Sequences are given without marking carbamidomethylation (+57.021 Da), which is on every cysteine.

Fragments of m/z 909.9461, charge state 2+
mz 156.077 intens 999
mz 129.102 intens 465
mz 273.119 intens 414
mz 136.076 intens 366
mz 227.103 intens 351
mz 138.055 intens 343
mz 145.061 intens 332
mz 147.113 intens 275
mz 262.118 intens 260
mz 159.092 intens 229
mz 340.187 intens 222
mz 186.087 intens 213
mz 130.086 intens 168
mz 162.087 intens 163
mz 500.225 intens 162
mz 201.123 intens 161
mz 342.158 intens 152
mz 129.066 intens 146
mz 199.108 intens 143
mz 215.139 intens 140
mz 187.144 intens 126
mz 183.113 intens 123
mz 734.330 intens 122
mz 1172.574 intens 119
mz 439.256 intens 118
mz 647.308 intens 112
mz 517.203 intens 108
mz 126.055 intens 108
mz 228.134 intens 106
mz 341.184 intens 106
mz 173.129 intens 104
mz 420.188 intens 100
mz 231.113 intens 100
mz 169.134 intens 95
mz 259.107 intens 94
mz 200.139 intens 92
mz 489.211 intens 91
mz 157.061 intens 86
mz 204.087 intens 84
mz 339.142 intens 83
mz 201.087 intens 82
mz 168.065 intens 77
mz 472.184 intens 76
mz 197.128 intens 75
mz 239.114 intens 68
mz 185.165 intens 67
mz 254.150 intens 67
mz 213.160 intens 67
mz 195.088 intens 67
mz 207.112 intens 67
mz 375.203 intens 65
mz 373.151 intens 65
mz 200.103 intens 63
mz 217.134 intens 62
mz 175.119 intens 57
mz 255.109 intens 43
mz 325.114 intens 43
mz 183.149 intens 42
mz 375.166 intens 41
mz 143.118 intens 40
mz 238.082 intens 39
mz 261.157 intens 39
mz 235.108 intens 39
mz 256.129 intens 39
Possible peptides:
* SGQFNLPEIVSFGTWH	99%
Elemental formula: C85H119N21O24
Cleavages seen: 7 of 15
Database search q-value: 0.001
Cleavage: one end was not made by the enzyme
Residues whose order the peaks leave open: S1-G2, N5-V10, S11-F12, G13-T14
Marked peaks:
145.06: b2
156.08: y1
159.09: immonium W
255.11: b3-18
273.12: b3
340.19: LPE internal
342.16: y2
375.20: FNL internal
420.19: b4
439.26: PEIV internal
500.23: y4
517.20: b5-17
734.33: y6

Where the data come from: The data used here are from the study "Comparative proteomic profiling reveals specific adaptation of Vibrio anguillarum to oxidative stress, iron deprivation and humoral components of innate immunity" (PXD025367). Recorded for this sample: organism: Vibrio anguillarum. The digest was prepared with trypsin. Fragmentation was carried out by HCD, with Q Exactive as the instrument.